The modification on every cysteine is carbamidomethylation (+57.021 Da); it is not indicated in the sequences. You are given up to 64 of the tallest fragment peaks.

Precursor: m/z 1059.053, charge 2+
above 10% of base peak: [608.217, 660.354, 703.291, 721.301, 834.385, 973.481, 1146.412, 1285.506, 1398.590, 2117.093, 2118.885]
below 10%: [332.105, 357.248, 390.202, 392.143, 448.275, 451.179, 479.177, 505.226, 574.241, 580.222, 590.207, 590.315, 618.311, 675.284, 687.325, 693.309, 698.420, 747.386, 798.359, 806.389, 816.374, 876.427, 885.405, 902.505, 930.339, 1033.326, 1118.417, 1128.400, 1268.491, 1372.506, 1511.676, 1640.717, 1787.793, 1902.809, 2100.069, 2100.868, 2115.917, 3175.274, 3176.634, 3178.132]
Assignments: {"357.248": "y3", "698.420": "y6", "902.505": "y8", "816.374": "b9", "798.359": "b9-H2O", "2117.093": "precursor"}
Leading candidate: SSVVNSGANAQSIGFNVQIPK (0.60)
Precursor neutral mass: 2116.091 Da

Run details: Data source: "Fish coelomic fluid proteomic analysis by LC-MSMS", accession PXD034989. Proteins were subjected to digestion with trypsin. MS used: timsTOF Pro.